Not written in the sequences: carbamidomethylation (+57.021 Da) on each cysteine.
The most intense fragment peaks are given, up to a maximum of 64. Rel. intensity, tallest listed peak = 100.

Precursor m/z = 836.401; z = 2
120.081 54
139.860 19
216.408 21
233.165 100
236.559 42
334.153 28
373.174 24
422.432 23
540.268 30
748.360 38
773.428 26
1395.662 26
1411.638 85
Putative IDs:
- IFGTDVQYHAYTEK	possible, 60%
- something else	possible, 40%
Marked peaks: {"120.081": "imm(F)", "233.165": "a2", "373.174": "internal-GTDV", "540.268": "y4", "748.360": "y6", "1411.638": "y12"}

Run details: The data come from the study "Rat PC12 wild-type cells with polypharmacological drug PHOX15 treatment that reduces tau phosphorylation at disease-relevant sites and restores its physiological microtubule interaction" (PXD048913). The sample originates from Rattus norvegicus. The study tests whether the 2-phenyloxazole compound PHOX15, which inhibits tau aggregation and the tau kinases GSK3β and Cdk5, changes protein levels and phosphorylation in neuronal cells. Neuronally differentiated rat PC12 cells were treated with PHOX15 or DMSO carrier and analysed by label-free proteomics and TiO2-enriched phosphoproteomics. Enzyme used for proteolysis: trypsin. Instrument | Q Exactive.